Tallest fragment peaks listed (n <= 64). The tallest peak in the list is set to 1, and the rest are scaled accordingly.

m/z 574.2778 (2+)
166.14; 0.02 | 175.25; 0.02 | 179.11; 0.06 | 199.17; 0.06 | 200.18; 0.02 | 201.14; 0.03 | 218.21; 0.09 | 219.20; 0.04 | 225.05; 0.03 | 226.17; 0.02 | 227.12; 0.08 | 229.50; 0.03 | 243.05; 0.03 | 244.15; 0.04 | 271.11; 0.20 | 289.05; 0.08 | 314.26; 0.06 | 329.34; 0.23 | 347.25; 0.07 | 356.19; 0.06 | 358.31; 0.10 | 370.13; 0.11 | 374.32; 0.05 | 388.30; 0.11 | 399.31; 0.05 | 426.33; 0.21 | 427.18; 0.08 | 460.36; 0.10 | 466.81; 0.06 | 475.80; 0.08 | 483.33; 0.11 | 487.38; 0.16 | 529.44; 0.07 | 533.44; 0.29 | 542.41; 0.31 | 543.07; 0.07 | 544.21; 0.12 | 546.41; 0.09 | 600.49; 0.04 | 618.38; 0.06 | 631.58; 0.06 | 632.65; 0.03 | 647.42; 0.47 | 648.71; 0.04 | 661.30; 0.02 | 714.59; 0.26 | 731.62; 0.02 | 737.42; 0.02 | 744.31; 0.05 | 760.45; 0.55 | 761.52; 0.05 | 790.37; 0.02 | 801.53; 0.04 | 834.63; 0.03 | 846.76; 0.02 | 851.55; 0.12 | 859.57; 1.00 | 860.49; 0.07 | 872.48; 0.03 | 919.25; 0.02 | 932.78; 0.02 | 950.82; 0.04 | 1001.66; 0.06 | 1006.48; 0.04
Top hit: (ac)-VM(ox)VIC(cam)ENPK
Confidence: 80%
Annotation:
mz,ion
358.31,y3
487.38,y4
647.42,y5
760.45,y6
859.57,y7
1006.48,y8
388.30,b3
790.37,b6
1001.66,b8
271.11,b2-H2O
370.13,b3-H2O
483.33,b4-H2O
761.52,y6 13C
860.49,y7 13C

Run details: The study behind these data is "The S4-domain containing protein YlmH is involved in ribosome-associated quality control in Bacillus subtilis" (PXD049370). Sample origin: Bacillus subtilis subsp. subtilis str. 168. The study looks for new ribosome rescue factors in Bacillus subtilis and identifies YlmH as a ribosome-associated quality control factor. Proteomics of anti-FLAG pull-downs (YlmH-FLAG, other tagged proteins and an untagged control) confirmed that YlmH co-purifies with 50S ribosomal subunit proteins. The peptides result from digestion with trypsin. Instrument: Q Exactive Plus. The fragment scans are low resolution (about ±0.5 m/z).